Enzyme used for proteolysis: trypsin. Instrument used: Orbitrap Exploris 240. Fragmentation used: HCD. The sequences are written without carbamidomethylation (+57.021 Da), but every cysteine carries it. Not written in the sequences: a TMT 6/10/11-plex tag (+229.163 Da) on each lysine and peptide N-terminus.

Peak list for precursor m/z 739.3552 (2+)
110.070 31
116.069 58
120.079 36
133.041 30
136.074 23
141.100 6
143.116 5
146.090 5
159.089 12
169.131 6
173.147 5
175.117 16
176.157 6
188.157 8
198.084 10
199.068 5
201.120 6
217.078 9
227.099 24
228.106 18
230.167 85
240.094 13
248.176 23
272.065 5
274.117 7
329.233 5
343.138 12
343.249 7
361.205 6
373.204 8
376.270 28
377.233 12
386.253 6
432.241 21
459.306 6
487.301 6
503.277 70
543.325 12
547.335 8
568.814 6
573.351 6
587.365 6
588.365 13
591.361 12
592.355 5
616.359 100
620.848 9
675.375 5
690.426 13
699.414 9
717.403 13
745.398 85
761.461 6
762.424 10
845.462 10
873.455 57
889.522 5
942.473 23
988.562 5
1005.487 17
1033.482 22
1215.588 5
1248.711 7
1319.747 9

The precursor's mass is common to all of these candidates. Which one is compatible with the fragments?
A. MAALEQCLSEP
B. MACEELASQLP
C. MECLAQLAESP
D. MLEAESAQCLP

A
For the b and y ions, the match counts are 8 for A, 3 for B, 2 for C and 2 for D.

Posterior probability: 0.99
Explained peaks: 116.069 y1; 133.041 imm C(cam); 199.068 int SE-H2O; 201.120 int LS; 217.078 int SE; 227.099 y2-H2O; 230.167 whole tag; 274.117 int CL; 361.205 b1; 432.241 b2; 503.277 b3; 588.365 a4; 616.359 b4; 717.403 a5; 745.398 b5; 845.462 a6; 873.455 b6; 1005.487 a7; 1033.482 b7; 1215.588 b9-H2O